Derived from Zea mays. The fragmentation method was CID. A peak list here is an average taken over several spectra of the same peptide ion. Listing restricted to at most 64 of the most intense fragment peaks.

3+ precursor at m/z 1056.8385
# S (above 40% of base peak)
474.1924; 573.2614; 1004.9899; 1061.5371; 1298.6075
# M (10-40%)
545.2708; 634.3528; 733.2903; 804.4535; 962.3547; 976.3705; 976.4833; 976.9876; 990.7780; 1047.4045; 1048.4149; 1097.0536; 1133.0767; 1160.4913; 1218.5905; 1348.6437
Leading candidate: VVC(+57.02)DVC(+57.02)GDAAIGPEDHALEGAEVAVLC(+57.02)ITK (90%)
Explained intensity: 91%
Residues whose order the peaks leave open: C3-D4, G7-A9, P13-V23, A24-V25, L26-K30
Peak identities:
- 634.35: y5
- 804.45: y7
- 976.48: y18++
- 1004.99: y19++
- 1061.54: y20++
- 1097.05: y21++
- 1218.59: y24++
- 1298.61: y25++
- 990.78: y28+++
- 474.19: b4
- 573.26: b5
- 733.29: b6
- 976.37: b9
- 1047.40: b10
- 1160.49: b11
- 545.27: a5
- 976.99: y18++ M+1
- 1048.41: b10 M+1